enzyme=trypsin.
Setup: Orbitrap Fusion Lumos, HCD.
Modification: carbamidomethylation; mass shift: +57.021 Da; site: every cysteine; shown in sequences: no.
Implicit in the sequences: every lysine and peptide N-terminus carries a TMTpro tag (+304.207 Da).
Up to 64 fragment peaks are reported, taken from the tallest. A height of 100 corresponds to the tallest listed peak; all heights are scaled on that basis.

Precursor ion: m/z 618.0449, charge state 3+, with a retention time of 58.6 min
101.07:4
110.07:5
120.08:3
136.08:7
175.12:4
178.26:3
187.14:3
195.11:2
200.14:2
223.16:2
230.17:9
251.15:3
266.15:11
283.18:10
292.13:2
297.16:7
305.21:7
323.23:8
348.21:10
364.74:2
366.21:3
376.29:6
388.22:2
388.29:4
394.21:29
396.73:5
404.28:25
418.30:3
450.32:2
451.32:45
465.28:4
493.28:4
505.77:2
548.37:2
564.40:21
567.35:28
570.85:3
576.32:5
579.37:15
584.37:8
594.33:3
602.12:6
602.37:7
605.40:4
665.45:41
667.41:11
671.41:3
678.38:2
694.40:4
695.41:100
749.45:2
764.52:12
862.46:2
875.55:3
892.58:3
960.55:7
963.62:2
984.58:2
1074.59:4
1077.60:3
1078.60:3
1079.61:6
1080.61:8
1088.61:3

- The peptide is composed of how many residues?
  11 amino acid residues.

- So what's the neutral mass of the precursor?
  Subtract 1.00728 from the m/z and multiply the result by 3: 1851.113 Da.

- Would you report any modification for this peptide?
  No modifications to list.

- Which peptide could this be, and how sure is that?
  #1 VYQPPAQVTLK (99%)

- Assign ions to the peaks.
  101.07,imm(Q)
136.08,imm(Y)
195.11,int PP
266.15,int PPA
292.13,int YQ
297.16,int PAQ
305.21,intact tag
376.29,a1
394.21,int QPPA
404.28,b1
451.32,y1
493.28,int PPAQV
564.40,y2
567.35,b2
570.85,y8-NH3²⁺
579.37,y8²⁺
665.45,y3
667.41,a3
678.38,b3-NH3
695.41,b3
764.52,y4
875.55,y5-NH3
892.58,y5
960.55,b6
963.62,y6
1088.61,b7

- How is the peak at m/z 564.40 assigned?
  m/z 564.40: y2, the last 2 residues (LK), charge 1+.

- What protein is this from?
  Intercellular adhesion molecule 2 (Icam2, P35330), residues 108 to 118.

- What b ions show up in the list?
  b1, b2, b3, b6 and b7.

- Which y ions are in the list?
  y1, y2, y3, y4, y5, y6 and y8.